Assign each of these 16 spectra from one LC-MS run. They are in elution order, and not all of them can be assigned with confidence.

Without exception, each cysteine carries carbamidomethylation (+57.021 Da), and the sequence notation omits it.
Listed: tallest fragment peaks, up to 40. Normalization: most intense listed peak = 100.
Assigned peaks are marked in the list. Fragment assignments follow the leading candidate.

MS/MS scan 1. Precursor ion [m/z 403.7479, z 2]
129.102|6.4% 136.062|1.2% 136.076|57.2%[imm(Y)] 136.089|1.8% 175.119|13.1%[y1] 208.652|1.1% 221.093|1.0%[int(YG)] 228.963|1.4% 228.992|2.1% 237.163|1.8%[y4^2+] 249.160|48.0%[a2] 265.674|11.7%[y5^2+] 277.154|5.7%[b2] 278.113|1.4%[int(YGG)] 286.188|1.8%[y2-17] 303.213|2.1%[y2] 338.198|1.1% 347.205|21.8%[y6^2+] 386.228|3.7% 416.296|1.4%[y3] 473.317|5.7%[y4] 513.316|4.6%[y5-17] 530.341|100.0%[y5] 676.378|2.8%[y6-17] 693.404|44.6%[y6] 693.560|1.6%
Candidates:
1. LYGGLKR 99%

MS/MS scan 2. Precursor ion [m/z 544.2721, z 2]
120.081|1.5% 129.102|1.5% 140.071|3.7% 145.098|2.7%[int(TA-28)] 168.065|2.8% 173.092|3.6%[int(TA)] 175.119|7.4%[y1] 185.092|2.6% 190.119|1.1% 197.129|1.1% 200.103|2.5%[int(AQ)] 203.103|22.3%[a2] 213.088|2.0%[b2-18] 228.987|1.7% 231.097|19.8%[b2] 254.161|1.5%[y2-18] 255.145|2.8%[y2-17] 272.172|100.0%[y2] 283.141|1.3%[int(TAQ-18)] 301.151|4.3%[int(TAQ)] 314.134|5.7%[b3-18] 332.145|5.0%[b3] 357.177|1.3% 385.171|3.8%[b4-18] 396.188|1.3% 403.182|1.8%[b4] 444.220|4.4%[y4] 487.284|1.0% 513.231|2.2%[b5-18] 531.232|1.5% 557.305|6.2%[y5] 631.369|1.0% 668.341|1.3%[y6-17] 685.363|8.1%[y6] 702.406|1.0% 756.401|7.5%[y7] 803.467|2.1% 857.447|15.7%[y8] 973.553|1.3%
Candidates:
1. TETAQIGDPR 99%

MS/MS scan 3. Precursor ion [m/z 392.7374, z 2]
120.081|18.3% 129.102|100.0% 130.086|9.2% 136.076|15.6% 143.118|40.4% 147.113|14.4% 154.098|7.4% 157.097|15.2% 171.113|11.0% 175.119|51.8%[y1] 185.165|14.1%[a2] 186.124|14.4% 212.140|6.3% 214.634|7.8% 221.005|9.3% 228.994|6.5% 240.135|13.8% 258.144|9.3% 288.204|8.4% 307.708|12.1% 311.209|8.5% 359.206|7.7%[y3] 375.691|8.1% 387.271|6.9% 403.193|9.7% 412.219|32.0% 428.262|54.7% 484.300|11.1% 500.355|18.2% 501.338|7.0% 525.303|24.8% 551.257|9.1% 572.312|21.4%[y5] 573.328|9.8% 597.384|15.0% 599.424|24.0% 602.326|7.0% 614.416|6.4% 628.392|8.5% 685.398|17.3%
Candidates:
1. IVNVSPR 85%
2. something unlisted 15%

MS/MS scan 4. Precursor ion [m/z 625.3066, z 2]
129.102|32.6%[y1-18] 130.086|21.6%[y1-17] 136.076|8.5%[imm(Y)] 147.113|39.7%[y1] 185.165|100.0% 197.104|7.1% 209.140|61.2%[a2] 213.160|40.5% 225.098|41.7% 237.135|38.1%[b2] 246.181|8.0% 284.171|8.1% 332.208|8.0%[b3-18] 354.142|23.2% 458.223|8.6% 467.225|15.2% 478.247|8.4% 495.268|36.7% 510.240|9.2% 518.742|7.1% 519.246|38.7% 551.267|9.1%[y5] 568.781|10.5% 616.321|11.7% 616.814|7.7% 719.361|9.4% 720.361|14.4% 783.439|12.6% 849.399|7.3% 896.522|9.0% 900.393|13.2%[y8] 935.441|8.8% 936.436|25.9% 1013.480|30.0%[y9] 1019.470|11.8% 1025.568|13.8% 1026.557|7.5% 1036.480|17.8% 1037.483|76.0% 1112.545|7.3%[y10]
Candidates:
1. HVIDAYSTTDK 99%

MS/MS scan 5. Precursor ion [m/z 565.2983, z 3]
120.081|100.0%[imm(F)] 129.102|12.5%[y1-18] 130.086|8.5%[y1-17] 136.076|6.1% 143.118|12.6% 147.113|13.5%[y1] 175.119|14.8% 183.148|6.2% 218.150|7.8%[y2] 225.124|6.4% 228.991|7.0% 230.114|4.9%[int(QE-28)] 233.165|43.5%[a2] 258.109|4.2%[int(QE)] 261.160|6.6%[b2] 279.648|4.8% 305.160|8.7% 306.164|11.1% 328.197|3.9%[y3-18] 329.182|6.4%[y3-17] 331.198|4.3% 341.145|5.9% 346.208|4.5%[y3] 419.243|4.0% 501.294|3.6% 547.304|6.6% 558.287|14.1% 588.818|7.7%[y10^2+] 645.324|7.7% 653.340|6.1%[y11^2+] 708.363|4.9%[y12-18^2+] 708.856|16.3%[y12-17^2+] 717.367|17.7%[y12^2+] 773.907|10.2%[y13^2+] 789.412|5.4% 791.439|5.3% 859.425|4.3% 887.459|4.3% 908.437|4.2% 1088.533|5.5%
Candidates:
1. FLQEFKELSPEQAK 99%

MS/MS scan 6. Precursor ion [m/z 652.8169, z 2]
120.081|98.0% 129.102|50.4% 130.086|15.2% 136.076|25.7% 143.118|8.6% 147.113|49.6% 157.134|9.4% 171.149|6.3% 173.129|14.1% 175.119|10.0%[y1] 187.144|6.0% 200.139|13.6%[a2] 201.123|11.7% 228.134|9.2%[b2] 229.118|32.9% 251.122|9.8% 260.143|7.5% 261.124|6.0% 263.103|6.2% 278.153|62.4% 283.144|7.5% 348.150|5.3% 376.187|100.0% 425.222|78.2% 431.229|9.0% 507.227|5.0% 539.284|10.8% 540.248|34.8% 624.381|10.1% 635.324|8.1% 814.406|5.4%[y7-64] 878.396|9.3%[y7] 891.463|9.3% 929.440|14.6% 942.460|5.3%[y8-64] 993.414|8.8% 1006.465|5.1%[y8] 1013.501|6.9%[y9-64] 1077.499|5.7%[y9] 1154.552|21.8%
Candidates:
1. NLAQAM[Oxidation]NELER 90%

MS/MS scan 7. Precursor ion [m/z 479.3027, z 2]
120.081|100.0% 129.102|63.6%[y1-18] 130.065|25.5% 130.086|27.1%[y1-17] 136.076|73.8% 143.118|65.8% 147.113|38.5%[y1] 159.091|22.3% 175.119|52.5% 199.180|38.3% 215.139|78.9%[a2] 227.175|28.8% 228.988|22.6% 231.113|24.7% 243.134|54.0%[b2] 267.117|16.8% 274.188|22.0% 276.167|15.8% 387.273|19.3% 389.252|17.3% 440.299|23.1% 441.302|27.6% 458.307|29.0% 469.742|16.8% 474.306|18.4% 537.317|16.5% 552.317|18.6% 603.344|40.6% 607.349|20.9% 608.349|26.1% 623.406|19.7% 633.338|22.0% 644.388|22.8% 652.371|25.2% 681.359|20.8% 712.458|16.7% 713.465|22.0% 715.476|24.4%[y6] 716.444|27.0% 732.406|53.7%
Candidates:
1. LELLLTQK 90%

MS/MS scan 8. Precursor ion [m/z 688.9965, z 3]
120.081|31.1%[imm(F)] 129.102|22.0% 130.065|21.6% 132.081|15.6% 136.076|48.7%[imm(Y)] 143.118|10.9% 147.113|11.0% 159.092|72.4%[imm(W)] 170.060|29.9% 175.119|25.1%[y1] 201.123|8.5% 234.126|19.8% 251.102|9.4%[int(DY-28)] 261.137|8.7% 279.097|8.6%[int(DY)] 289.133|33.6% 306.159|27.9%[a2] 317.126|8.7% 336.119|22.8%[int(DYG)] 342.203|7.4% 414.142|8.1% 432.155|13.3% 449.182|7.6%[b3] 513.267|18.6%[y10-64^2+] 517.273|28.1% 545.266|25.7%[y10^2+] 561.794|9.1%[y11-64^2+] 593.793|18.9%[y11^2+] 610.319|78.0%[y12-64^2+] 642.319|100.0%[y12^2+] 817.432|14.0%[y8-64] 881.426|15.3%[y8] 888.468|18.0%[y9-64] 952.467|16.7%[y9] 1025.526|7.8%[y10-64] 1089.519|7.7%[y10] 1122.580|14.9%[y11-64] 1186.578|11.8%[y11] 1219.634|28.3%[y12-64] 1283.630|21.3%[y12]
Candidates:
1. WFDYGIPPHAGFGM[Oxidation]GLQR 90%

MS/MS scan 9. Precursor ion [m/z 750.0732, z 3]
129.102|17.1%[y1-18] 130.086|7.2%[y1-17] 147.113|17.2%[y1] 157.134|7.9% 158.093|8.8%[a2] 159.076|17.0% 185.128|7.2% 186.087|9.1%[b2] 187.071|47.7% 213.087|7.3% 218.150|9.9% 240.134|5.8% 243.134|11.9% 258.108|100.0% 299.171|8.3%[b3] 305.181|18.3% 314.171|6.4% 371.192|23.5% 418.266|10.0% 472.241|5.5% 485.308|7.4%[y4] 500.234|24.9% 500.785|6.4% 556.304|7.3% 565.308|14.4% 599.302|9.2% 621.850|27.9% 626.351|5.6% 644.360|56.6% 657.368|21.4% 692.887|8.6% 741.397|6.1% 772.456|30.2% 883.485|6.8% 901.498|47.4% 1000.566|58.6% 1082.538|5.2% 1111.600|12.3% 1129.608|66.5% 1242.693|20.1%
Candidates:
1. NAIFAAM[Oxidation]LM[Oxidation]SKPTLLEPLQK 60%
2. something unlisted 40%

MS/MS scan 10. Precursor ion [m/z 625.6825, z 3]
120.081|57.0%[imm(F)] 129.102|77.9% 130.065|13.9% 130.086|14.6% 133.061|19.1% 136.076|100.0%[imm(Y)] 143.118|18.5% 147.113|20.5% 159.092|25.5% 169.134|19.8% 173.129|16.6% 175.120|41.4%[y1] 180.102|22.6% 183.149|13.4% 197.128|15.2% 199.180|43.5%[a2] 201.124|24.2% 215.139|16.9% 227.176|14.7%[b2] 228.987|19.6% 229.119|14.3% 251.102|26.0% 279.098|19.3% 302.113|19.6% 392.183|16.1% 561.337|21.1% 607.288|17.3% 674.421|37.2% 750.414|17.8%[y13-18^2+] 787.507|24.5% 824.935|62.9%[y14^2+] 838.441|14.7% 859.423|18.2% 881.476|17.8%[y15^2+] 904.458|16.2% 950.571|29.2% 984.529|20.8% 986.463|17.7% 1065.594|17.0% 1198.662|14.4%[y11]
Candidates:
1. IIMYRPPPSVASFLQR 90%

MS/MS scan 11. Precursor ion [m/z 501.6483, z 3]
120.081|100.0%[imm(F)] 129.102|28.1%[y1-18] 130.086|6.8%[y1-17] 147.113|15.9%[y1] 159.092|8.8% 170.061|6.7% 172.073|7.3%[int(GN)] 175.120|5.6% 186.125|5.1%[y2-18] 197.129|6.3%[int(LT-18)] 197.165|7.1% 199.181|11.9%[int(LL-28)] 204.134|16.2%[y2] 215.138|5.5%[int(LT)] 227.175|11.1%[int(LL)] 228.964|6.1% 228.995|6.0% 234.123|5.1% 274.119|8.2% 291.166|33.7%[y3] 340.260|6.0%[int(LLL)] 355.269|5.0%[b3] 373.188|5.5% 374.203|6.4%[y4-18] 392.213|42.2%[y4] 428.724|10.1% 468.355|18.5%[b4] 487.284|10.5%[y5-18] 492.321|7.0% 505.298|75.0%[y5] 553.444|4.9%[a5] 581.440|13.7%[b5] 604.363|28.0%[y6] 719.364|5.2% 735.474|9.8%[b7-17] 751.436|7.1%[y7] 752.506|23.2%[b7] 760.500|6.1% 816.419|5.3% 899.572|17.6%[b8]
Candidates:
1. KLLLIGNFVLTSGK 99%

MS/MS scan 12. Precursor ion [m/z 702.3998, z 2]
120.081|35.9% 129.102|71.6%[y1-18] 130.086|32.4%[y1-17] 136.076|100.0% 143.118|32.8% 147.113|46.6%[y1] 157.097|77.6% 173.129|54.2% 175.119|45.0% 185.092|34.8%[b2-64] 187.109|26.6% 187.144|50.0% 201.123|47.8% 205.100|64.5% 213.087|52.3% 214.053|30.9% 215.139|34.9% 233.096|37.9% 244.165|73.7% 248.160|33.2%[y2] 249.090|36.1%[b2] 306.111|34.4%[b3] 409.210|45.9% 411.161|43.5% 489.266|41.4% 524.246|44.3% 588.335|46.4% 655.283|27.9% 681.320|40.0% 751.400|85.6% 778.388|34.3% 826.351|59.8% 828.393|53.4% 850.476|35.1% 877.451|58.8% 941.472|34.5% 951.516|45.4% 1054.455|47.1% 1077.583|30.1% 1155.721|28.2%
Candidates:
1. TM[Oxidation]GLNQVIVAITK 90%

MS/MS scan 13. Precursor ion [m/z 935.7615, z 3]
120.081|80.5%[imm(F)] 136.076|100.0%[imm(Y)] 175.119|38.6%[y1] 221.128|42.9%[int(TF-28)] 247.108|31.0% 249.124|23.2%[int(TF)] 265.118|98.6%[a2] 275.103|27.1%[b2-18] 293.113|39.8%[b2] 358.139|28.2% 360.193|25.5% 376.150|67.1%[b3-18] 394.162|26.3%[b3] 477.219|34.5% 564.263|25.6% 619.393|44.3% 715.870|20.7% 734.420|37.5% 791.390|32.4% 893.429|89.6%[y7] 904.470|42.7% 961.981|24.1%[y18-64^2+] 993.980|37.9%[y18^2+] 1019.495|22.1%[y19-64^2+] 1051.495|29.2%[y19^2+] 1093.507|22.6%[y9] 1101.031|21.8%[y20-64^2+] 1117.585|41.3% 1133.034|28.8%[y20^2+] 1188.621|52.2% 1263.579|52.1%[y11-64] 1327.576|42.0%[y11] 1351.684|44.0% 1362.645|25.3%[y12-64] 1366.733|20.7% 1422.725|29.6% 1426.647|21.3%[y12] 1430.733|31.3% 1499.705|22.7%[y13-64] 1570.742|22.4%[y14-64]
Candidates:
1. EYTFYDGPVVAHVSM[Oxidation]AEPFCNSLR 90%

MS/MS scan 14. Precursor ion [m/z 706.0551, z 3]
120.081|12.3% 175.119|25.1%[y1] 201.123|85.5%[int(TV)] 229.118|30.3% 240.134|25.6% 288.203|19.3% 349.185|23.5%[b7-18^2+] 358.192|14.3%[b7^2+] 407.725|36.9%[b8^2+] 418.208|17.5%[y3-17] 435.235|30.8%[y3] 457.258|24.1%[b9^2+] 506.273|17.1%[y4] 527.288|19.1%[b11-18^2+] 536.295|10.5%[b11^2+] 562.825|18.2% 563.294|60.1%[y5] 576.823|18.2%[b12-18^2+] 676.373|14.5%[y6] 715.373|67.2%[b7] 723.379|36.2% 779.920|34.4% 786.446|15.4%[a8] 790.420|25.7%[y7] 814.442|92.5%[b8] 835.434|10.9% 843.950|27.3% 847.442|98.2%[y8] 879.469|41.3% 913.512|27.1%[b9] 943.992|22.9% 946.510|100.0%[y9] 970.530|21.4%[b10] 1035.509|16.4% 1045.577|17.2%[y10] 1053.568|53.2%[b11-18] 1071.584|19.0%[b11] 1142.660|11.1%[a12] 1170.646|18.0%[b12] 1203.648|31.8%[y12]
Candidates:
1. RDGTITAVVGTVVGNLGAPYR 99%

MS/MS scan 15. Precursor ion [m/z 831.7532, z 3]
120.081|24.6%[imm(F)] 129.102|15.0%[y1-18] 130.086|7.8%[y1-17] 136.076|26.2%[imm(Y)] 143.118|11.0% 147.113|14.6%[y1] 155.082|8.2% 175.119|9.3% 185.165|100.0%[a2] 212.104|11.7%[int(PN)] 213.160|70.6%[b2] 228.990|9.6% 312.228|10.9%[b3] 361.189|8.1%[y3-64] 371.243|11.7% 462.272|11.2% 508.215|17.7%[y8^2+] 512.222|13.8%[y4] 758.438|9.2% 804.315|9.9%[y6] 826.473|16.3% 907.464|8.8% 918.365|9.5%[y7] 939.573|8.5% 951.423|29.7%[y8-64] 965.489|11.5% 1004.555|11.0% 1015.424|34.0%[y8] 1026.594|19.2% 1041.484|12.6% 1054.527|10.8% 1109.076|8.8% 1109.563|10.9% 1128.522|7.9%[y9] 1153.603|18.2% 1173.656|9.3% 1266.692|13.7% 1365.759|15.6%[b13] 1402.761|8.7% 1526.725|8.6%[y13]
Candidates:
1. VIVFNLSGHGLLDLPNYESM[Oxidation]MK 45%
2. VIVFNLSGHGLLDLPNYESMM[Oxidation]K 45%

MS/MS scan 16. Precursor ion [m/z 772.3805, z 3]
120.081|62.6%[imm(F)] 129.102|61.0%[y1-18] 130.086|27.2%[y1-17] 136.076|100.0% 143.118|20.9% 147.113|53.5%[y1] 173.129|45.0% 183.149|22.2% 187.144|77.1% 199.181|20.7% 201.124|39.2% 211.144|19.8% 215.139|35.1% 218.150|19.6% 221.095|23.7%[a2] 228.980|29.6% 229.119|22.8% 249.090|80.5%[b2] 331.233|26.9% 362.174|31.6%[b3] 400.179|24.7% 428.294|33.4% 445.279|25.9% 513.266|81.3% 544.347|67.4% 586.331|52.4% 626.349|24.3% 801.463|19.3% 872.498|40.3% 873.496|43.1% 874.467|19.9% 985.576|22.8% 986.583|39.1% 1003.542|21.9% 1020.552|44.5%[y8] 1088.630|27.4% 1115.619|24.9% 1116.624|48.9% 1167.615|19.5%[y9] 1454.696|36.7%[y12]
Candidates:
1. M[Oxidation]TLLDASIGDDFPFKWDTVK 90%

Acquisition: Sample conditions: organism: Metallosphaera javensis; material: whole cells; treatment: none (host monoculture). The sample was digested using trypsin. Acquired on Orbitrap Exploris 480 with HCD.